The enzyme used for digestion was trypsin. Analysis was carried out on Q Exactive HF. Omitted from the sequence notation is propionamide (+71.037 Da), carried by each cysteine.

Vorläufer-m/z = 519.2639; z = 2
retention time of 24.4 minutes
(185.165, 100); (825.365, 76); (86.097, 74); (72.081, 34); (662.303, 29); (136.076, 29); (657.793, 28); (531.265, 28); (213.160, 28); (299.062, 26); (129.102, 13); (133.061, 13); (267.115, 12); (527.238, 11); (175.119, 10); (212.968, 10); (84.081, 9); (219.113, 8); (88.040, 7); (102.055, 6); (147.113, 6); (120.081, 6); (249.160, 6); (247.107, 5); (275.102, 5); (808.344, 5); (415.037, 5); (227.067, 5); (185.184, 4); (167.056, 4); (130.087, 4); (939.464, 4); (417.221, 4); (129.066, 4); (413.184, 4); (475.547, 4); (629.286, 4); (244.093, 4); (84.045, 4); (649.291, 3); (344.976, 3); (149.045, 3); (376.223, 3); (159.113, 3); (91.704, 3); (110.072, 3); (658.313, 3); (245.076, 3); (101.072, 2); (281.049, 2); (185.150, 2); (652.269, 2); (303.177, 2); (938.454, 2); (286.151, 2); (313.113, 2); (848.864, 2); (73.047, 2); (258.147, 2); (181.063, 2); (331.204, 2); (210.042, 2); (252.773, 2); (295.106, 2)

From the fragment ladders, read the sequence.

Precursor at m/z 519.2639 and 2+, hence neutral mass 1036.513 Da.

y ladder, read from the C-terminal end, beginning with water plus a proton (19.018):
y1 175.119: +156.101 = R
y2 303.177: +128.058 = Q
y3 417.221: +114.044 = N
y4 531.265: +114.044 = N
y5 662.303: +131.038 = M
y6 825.365: +163.062 = Y
y7 938.454: +113.089 = L/I
Beyond the last y ion, up to the whole peptide (MH+): 99.07 = V

Take a proton (1.007) as the start and read the b series from the N-terminus:
b2 213.160: +212.153 = a gap (could be L/I + V, in either order)
b3 376.223: +163.063 = Y

The sequence assigned to this spectrum is VIYMNNQR, and its computed mass is 1036.512 Da. The mass differences alone cannot distinguish L from I.

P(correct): 99%
Fragment ions: immonium V = 72.081, immonium Q-17 = 84.045, immonium L/I = 86.097, immonium Q = 101.072, immonium Y = 136.076, y1 = 175.119, a2 = 185.165, b2 = 213.160, y2-17 = 286.151, y2 = 303.177, b3 = 376.223, y6^2 = 413.184, y3 = 417.221, y4 = 531.265, y5 = 662.303, y6-17 = 808.344, y6 = 825.365, y7 = 938.454